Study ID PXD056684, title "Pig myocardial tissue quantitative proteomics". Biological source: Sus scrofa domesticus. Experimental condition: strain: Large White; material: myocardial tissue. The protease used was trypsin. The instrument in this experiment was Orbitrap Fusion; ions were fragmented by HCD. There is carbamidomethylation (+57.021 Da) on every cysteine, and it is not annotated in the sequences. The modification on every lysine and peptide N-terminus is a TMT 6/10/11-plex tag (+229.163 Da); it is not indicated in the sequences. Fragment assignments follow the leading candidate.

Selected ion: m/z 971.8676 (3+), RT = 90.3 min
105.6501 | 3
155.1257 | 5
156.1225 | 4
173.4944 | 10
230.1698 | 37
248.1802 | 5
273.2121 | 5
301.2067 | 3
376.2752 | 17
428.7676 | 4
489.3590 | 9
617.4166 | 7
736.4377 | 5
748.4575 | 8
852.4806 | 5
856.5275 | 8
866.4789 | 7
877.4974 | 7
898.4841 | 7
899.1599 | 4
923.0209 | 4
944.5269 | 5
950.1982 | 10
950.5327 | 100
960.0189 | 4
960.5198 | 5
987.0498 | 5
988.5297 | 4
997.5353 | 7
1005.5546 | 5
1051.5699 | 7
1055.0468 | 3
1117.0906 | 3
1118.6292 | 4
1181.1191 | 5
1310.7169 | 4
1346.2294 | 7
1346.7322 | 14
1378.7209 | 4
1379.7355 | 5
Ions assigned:
whole tag: 230.17
a1: 273.21
b1: 301.21
y1: 376.28
y2: 489.36
y3: 617.42
y4: 748.46
b4-CH4SO: 856.53
y5: 877.50
b9²⁺: 898.48
p-CH4SO³⁺: 950.53
y6-NH3: 988.53
y12²⁺: 997.54
y6: 1005.55
y13²⁺: 1055.05
y7: 1118.63
y9: 1378.72
y9 13C: 1379.74
Assignment: AM(+15.99)KDEEKMEIQEMQLK (low, 50%); or AM(+15.99)KDEEKMELQEMQLK (low, 50%)
The sequence fits with Ile and with Leu.